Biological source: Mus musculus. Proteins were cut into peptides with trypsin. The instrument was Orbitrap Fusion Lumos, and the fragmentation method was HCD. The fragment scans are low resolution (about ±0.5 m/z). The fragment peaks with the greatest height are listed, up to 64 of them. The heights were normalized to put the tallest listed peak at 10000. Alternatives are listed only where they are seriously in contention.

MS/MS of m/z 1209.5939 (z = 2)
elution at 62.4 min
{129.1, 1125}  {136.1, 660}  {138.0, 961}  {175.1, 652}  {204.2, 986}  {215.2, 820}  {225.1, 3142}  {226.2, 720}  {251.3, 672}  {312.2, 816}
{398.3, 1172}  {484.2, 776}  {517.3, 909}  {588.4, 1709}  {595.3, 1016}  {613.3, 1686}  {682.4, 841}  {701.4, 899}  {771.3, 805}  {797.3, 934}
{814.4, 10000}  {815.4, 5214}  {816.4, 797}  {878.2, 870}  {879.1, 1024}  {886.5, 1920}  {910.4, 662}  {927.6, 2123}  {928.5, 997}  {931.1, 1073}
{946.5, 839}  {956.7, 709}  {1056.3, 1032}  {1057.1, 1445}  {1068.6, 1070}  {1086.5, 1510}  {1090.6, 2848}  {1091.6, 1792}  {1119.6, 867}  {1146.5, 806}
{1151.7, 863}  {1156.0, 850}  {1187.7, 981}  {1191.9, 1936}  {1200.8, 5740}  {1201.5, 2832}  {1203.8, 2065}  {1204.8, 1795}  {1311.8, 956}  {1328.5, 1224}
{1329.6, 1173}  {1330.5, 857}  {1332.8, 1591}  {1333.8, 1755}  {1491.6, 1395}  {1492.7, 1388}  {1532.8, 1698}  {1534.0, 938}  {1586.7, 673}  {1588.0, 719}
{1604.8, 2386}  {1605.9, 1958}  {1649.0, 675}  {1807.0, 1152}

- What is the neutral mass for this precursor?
  That works out to 2417.173 Da: (m/z − 1.00728) × 2.

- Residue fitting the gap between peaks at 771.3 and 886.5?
  Delta = 115.2; match: aspartate (D) (residue mass 115.0).

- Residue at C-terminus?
  It is leucine or isoleucine (L/I).

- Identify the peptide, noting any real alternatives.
  HSSATESADSIEIYIPEAQTRL 0.99

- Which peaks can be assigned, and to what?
  136.1 → immonium Y
225.1 → b2
312.2 → b3
484.2 → b5
517.3 → y4
588.4 → y5
595.3 → b6-H2O
613.3 → b6
682.4 → b7-H2O
771.3 → b8
814.4 → y7
815.4 → y7 M+1
886.5 → b9
910.4 → y8-NH3
927.6 → y8
928.5 → y8 M+1
1068.6 → b11-H2O
1086.5 → b11
1090.6 → y9
1091.6 → y9 M+1
1200.8 → p-H2O^2
1203.8 → y10
1204.8 → y10 M+1
1328.5 → b13
1329.6 → b13 M+1
1332.8 → y11
1491.6 → b14
1492.7 → b14 M+1
1532.8 → y13
1534.0 → y13 M+1
1586.7 → b15-H2O
1604.8 → b15
1605.9 → b15 M+1

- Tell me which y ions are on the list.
  y4, y5, y7, y8, y9, y10, y11 and y13.

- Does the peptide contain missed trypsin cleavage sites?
  Total missed: 1 (after R21).

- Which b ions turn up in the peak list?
  b2, b3, b5, b6, b8, b9, b11, b13, b14 and b15.

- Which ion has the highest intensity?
  m/z 814.4 is y7: the last 7 residues (PEAQTRL), charge 1+.